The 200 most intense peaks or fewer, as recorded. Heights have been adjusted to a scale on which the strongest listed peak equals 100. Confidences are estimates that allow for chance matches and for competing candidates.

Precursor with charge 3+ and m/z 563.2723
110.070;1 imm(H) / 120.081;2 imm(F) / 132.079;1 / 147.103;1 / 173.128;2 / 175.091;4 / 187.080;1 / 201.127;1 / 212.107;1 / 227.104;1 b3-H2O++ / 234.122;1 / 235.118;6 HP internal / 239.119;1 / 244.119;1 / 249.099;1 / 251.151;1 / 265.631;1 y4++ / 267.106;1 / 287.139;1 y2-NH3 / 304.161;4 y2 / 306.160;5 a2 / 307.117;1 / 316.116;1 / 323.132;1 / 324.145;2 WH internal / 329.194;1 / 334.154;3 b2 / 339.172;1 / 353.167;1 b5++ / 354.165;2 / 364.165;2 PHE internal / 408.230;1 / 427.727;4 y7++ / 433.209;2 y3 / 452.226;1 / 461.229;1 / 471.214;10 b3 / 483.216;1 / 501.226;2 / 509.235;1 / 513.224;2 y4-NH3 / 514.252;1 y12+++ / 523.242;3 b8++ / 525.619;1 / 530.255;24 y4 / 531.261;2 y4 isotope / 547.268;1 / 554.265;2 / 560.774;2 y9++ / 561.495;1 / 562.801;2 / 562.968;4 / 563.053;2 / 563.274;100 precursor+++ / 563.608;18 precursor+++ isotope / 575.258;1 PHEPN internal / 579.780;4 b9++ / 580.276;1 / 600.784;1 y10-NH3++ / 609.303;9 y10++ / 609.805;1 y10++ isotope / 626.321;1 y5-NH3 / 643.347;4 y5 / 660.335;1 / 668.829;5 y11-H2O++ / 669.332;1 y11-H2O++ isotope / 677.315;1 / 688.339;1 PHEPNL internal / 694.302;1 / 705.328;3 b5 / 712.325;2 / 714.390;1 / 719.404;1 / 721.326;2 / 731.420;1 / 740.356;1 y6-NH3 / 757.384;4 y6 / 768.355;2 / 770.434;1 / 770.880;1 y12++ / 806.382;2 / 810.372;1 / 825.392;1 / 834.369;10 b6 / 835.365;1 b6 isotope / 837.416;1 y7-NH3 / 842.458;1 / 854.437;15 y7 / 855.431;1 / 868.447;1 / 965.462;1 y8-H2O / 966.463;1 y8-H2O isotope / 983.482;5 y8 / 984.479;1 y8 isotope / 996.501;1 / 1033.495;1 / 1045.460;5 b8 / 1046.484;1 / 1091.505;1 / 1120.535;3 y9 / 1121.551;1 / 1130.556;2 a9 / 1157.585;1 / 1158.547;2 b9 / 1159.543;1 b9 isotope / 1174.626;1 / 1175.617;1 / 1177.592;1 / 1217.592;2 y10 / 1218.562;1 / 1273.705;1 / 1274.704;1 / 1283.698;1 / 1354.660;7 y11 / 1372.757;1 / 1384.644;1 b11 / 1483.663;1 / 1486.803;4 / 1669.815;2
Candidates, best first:
1. FWHPHEPNLPEER - 0.99
Mods: none
Order not shown by the fragments: E12-R13

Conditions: The proteins were cleaved with trypsin. Instrument = TripleTOF 5600.